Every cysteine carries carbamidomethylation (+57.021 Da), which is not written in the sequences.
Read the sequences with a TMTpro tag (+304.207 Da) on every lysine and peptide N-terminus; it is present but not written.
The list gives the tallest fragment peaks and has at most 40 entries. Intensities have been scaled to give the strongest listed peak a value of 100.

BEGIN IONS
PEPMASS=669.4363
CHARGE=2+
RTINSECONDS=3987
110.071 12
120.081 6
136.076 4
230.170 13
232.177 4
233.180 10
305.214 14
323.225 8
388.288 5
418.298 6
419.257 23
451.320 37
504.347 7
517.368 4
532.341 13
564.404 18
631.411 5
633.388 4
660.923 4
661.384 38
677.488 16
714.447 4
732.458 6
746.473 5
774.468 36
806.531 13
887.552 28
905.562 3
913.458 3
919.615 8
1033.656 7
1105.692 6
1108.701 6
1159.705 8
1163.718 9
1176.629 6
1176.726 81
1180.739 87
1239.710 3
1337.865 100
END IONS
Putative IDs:
* GGLELIK (confident)
Backbone bonds with an ion: 5 of 6 | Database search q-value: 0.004 | Peptide ends: one end was not made by the enzyme
Explained peaks: 305.21 (cleaved tag) | 419.26 (b2) | 451.32 (y1) | 504.35 (a3) | 532.34 (b3) | 564.40 (y2) | 633.39 (a4) | 660.92 (p-17^2) | 661.38 (b4) | 677.49 (y3) | 746.47 (a5) | 774.47 (b5) | 806.53 (y4) | 887.55 (b6) | 919.62 (y5) | 1337.87 (p)

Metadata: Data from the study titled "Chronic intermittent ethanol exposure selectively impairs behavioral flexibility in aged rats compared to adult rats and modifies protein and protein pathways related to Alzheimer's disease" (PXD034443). The sample originates from Rattus norvegicus. The sample: material: hippocampus; time: aged (70 weeks old at start); tmt mix: ethanol gavage and water gavage rats; fraction: 10. Cleaved with trypsin. MS/MS acquired on Q Exactive HF.